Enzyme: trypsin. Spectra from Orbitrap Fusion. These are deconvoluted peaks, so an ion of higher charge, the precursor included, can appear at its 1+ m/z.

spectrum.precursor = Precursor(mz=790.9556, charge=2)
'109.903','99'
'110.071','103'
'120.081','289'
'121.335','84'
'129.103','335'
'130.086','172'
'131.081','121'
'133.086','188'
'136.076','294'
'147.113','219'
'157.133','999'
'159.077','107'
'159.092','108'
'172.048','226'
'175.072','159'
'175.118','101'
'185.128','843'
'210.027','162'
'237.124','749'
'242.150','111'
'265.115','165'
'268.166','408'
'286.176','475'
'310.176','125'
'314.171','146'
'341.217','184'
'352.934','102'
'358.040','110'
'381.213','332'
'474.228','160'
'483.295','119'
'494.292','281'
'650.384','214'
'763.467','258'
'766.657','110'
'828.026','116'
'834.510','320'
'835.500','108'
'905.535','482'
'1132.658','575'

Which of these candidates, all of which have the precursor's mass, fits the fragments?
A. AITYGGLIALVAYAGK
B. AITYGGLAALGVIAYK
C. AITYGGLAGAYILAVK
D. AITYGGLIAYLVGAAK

Answer: B

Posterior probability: 99%
Peak assignments:
ion	m/z
y1+	147.113
y2+	310.176
y3+	381.213
y4+	494.292
y6+	650.384
y7+	763.467
y8+	834.510
y9+	905.535
y12+	1132.658
b2+	185.128
b3+	286.176
y1-H2O+	129.103
y1-NH3+	130.086
b3-H2O+	268.166
a2+	157.133
int GLA	242.150
int ALGV	341.217
imm. Y	136.076